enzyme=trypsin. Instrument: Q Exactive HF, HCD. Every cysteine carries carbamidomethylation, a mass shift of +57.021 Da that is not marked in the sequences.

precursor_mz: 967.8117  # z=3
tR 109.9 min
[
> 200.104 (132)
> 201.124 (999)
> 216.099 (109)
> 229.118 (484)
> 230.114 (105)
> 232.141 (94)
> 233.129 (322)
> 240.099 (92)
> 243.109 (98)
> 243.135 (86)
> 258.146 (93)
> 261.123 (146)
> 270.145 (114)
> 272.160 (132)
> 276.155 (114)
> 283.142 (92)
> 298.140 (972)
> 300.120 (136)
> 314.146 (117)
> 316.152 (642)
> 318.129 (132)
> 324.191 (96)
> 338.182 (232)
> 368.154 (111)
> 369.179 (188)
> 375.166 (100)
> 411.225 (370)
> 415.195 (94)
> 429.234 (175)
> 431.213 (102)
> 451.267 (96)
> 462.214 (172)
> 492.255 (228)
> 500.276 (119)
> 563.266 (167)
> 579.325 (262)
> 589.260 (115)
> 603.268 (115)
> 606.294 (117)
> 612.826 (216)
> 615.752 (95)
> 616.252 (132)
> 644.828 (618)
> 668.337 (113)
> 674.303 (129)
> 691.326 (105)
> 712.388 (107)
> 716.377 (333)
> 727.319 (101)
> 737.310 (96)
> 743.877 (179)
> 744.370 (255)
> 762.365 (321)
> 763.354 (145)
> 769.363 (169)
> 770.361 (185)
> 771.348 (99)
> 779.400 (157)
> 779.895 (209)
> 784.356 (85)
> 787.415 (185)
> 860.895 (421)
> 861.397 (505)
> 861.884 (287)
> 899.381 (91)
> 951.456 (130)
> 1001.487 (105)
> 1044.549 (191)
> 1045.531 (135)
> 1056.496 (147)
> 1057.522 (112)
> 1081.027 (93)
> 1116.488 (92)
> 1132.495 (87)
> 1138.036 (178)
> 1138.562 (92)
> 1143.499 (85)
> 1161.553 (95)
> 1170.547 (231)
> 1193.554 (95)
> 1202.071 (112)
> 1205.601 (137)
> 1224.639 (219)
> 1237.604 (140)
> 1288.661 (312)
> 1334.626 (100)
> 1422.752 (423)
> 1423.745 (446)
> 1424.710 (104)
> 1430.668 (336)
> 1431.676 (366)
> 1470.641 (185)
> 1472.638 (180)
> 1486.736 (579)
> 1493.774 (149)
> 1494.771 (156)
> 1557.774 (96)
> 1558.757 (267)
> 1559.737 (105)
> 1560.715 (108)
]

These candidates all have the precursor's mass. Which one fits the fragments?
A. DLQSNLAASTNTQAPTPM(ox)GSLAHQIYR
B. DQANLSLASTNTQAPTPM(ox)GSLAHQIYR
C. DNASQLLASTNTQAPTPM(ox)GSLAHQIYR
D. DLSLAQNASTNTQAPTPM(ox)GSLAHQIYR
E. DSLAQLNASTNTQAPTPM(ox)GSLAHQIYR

D: DLSLAQNASTNTQAPTPM(ox)GSLAHQIYR. The counts of b and y ions that match are 14 for A, 13 for B, 13 for C, 17 for D and 14 for E.

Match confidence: very strong
Assigned peaks: [(201.12, "a2"), (229.12, "b2"), (258.15, "int(GSL)"), (270.15, "int(APT)"), (272.16, "int(SLA)"), (298.14, "b3-H2O"), (314.15, "int(AQN)"), (316.15, "b3"), (338.18, "y2"), (411.23, "b4-H2O"), (415.20, "int(NTQA)"), (429.23, "b4"), (451.27, "y3"), (500.28, "b5"), (579.33, "y4"), (612.83, "y11-CH4SO(2+)"), (644.83, "y11(2+)"), (716.38, "y5"), (743.88, "y13(2+)"), (779.40, "y14(2+)"), (779.90, "y14(2+) 13C"), (787.42, "y6"), (1001.49, "b10"), (1044.55, "y9"), (1288.66, "y11"), (1422.75, "y13-CH4SO"), (1423.75, "y13-CH4SO 13C"), (1486.74, "y13"), (1557.77, "y14")]